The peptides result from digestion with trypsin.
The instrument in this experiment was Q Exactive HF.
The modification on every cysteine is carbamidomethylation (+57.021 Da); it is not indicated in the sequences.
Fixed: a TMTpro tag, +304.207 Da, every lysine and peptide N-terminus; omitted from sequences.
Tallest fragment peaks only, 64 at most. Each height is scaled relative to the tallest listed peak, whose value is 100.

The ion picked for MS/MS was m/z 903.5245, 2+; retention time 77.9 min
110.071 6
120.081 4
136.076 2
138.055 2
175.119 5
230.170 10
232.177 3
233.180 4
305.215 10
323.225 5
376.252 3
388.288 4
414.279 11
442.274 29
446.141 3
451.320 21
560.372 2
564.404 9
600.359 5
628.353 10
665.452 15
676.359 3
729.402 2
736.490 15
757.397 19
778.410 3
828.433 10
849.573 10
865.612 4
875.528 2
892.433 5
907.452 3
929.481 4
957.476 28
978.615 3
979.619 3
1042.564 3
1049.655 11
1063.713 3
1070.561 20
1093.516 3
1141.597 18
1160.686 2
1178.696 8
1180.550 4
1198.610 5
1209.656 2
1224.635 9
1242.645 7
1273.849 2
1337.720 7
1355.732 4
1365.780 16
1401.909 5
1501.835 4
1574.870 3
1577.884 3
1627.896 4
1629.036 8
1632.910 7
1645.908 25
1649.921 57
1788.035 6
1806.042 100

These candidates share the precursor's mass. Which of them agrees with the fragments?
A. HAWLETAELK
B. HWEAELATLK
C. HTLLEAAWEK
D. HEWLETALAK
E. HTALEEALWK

Answer: B, HWEAELATLK.

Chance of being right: 99%
What each peak is: y1 at 451.32 | y2 at 564.40 | y3 at 665.45 | y4 at 736.49 | y5 at 849.57 | y6 at 978.62 | y7 at 1049.66 | y8 at 1178.70 | b1 at 442.27 | b2 at 628.35 | b3 at 757.40 | b4 at 828.43 | b5 at 957.48 | b6 at 1070.56 | b7 at 1141.60 | b8 at 1242.65 | b9 at 1355.73 | y8-H2O at 1160.69 | b8-H2O at 1224.64 | b9-H2O at 1337.72 | a1 at 414.28 | a2 at 600.36 | a3 at 729.40 | a5 at 929.48 | a6 at 1042.56 | precursor at 1806.04 | Imm-H at 110.07 | whole tag at 305.22 | y6 iso1 at 979.62